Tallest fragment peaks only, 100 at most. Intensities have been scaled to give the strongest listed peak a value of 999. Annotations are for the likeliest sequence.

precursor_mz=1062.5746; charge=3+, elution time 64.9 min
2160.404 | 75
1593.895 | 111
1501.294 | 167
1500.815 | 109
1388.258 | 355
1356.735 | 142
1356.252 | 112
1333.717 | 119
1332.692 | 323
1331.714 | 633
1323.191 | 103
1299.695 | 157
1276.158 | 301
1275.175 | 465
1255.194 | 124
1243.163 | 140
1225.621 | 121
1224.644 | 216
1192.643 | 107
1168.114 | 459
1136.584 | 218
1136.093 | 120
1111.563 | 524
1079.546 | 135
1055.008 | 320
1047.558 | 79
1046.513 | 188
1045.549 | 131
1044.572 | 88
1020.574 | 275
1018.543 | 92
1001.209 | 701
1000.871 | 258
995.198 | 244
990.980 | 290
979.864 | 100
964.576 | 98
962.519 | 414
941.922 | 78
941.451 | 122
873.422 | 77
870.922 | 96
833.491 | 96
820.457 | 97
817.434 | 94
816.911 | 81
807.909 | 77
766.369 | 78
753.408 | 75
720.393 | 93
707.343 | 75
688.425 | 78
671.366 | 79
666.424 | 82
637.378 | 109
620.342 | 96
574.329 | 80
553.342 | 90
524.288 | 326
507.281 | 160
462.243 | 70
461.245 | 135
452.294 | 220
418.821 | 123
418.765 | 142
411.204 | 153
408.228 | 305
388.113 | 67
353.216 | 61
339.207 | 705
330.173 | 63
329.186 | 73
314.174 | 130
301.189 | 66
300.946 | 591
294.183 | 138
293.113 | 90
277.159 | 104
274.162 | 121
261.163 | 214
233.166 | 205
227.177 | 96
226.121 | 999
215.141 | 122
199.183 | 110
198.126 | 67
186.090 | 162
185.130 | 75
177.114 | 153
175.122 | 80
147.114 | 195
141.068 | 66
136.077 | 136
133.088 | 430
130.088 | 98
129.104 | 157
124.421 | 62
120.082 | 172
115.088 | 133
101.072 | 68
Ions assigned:
y1 +K: 147.114
y2 +F: 294.183
y3 +N: 408.228
y9: 962.519
y17²⁺: 941.451
y18²⁺ +V: 990.980
y19²⁺ +Q: 1055.008
y20²⁺ +L: 1111.563
y21²⁺ +L: 1168.114
y22²⁺ +L: 1224.644
y23²⁺ +T: 1275.175
y24²⁺ +L: 1331.714
y25²⁺ +I: 1388.258
y27²⁺ +PQ: 1500.815
y27³⁺: 1000.871
b2 +AN: 186.090
b4 +PQ: 411.204
b5 +I: 524.288
b6 +L: 637.378
b9 +TLL: 964.576
y1-H2O: 129.104
y1-NH3: 130.088
y2-NH3: 277.159
y19-NH3²⁺: 1046.513
y22-CH4SO²⁺: 1192.643
y23-CH4SO²⁺: 1243.163
y24-NH3²⁺: 1323.191
y25-CH4SO²⁺: 1356.252
b6-NH3: 620.342
b8-H2O: 833.491
internal PQI: 339.207
internal PQIL: 452.294
internal PQILT: 553.342
internal PQILTL: 666.424
imm. Q: 101.072
imm. F: 120.082
y27³⁺ isotope: 1001.209
Top candidate: ANPQILTLLLQVM[Oxidation]DDGRLTDGQGNVVNFK
Estimated confidence: 0.99
Other candidates: none in contention
Mods: oxidation on M13 | Explained intensity: 49% | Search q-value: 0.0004

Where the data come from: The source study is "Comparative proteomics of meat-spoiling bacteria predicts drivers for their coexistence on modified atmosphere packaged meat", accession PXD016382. Conditions of this sample: material: bacterial cells; medium: meat simulation medium; time: exponential growth phase. Proteins were proteolysed with trypsin. MS instrument: Q Exactive HF-X | fragmentation: HCD.